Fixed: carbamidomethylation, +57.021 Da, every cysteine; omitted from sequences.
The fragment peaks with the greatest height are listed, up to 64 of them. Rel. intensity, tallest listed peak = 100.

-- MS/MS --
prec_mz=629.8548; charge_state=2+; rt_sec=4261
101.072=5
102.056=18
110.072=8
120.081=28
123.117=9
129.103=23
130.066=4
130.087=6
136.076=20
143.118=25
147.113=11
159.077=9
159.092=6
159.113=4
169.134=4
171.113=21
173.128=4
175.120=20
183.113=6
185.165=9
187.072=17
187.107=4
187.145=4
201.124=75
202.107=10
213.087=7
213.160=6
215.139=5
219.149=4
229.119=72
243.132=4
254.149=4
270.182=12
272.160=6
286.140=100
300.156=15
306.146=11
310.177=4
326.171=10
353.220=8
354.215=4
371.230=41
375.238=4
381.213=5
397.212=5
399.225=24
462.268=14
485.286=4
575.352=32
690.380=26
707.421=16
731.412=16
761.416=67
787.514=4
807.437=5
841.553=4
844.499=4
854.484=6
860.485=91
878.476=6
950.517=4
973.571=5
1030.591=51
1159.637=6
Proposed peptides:
1) VEGIVADLSSLR: 99%
Mods: none; Calculated mass: 1257.6929 Da; Error: +1.7 ppm; Explained intensity: 72%; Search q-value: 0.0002; Protein: Oxidoreductase, short chain dehydrogenase/reductase family (Esi_0041_0014, D8LMR3); Position in protein: 101-112; Protein's organism: Ectocarpus siliculosus; Residues the ladder does not order: S10-L11
Annotated peaks: 102.056 -> imm E, 143.118 -> int GI-CO, 159.077 -> int EG-CO, 171.113 -> int GI, 175.120 -> y1, 185.165 -> int IV-CO, 187.072 -> int EG, 201.124 -> a2, 213.160 -> int IV, 229.119 -> b2, 270.182 -> int GIV, 286.140 -> b3, 300.156 -> int EGI, 371.230 -> a4, 375.238 -> y3, 381.213 -> y7++, 399.225 -> b4, 462.268 -> y4, 575.352 -> y5, 690.380 -> y6, 761.416 -> y7, 860.485 -> y8, 973.571 -> y9, 1030.591 -> y10, 1159.637 -> y11

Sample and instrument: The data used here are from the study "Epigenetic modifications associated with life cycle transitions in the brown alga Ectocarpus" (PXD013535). Organism(s): Ectocarpus siliculosus. enzyme=trypsin. Setup: Q Exactive HF-X, HCD.